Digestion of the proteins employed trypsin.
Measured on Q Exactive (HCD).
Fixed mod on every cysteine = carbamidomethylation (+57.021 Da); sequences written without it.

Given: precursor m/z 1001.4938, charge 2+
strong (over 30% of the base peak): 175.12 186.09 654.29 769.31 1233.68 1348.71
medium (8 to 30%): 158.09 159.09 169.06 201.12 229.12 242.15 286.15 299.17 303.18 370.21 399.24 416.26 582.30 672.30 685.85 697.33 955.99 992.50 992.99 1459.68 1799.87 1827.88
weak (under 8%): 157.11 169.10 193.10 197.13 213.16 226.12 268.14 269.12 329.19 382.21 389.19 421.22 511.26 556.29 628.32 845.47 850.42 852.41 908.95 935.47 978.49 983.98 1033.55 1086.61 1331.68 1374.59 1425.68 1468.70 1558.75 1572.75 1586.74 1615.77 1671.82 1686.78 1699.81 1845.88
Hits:
1. GQIAFDDFIQGCIVLQR with a sodium ion in place of a proton (+21.982 Da); the site is not settled, probable, 90%
Precursor neutral mass: 2000.973 Da
Labelled peaks: y1-18 at 157.11, a2 at 158.09, b2-17 at 169.06, y1 at 175.12, b2 at 186.09, int IV at 213.16, int QI at 242.15, y2-17 at 286.15, b3 at 299.17, y2 at 303.18, b4 at 370.21, y3-17 at 399.24, y3 at 416.26, b6 at 654.29, b7 at 769.31, y7 at 845.47, y14^2+ at 852.41, y15^2+ at 908.95, precursor-18^2+ at 992.50, precursor-17^2+ at 992.99, y9 at 1086.61, y10 at 1233.68, y11-17 at 1331.68, y11 at 1348.71, b12 at 1374.59, y12-17 at 1468.70, b14 at 1586.74, y13-17 at 1615.77, a15 at 1671.82, y14-17 at 1686.78, b15 at 1699.81, y15-17 at 1799.87, b16 at 1827.88